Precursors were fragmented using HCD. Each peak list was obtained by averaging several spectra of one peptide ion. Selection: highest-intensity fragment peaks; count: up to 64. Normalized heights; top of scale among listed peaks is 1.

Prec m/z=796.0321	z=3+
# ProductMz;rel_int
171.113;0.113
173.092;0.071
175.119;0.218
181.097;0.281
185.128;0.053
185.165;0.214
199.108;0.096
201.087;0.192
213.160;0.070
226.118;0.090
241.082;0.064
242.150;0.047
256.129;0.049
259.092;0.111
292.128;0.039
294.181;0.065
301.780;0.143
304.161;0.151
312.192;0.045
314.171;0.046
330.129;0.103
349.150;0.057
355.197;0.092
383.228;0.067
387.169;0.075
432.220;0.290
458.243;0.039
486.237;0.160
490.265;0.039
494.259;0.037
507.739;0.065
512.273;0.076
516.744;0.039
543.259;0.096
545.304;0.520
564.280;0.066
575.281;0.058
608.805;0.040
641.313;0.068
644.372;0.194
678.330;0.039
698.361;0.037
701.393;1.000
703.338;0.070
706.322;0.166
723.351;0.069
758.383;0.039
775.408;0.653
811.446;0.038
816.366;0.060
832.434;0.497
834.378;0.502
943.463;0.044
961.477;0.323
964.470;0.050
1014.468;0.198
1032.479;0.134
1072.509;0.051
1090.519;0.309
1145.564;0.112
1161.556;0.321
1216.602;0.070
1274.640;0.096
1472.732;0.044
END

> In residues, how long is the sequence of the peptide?
21 amino acid residues.

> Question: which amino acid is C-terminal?
The residue is arginine (R).

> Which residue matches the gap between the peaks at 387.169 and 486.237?
Observed difference: 99.068. Matching residue: valine (V). Residue mass: 99.068.

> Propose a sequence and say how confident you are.
MPSAVGYQPT(ph)LAEEMGVLQER - 99%

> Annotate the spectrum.
701.393 = y6, 545.304 = y4, 834.378 = b8, 832.434 = y7, 961.477 = y8, 1161.556 = y10, 1090.519 = y9, 432.220 = y3, 175.119 = y1, 185.165 = internal VL-CO, 1014.468 = b10-H3PO4, 644.372 = y5, 201.087 = internal AE, 706.322 = b7, 486.237 = b5, 304.161 = y2, 171.113 = internal AV, 259.092 = internal EE, 330.129 = internal AEE, 1274.640 = y11, 543.259 = b6, 355.197 = internal PSAV, 226.118 = internal QP, 387.169 = b4, 173.092 = internal AE-CO, 213.160 = internal VL, 241.082 = internal EE-H2O, 816.366 = b8-H2O, 575.281 = internal PSAVGY, 349.150 = internal GYQ, 185.128 = internal LA, 1072.509 = y9-H2O, 256.129 = internal PSA, 242.150 = internal LQ, 314.171 = internal LAE, 943.463 = y8-H2O, 292.128 = internal YQ, 458.243 = a5, 678.330 = a7

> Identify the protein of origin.
ATP synthase subunit beta (atpD, P0ABB4), residues 262 to 282.

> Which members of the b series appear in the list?
b4, b5, b6, b7 and b8.

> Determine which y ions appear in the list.
y1, y2, y3, y4, y5, y6, y7, y8, y9, y10 and y11.

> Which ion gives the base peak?
The annotation at m/z 701.393 is y6, which stands for the last 6 residues (GVLQER), charge 1+.